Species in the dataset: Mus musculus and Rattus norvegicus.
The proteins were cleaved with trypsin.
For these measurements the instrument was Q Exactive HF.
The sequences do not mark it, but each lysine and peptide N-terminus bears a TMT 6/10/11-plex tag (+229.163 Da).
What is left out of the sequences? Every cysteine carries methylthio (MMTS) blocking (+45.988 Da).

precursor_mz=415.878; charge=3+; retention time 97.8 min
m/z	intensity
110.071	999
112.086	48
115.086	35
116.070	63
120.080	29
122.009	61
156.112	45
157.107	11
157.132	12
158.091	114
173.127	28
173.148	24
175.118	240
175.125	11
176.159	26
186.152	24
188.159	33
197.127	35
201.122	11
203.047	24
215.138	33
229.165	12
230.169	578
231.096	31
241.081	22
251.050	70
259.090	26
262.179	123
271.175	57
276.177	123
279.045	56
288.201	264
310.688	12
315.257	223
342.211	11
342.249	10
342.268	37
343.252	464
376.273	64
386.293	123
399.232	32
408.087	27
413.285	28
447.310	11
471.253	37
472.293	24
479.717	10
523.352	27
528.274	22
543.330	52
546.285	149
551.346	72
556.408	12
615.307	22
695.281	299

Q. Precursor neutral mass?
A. That works out to 1244.612 Da: (m/z − 1.00728) × 3.

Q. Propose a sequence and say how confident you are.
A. {"LAHCEELR": "high"}

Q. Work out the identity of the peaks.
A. 110.071 is H immonium, 112.086 is R-NH3 immonium, 157.107 is y1-H2O, 158.091 is y1-NH3, 175.118 is y1, 230.169 is tag ion, 231.096 is int EE-CO, 241.081 is int EE-H2O, 251.050 is int CE-CO, 259.090 is int EE, 271.175 is y2-NH3, 276.177 is b3^2, 279.045 is int CE, 288.201 is y2, 315.257 is a1, 343.252 is b1, 386.293 is a2, 399.232 is y3-H2O, 408.087 is int CEE, 479.717 is b6^2, 523.352 is a3, 528.274 is y4-H2O, 546.285 is y4, 551.346 is b3, 695.281 is y5

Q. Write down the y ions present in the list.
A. y1, y2, y4 and y5.

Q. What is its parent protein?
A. Eukaryotic translation initiation factor 5B (Eif5b, Q05D44, Mus musculus), residues 846 to 853; it is shared, with other genes numbering 3.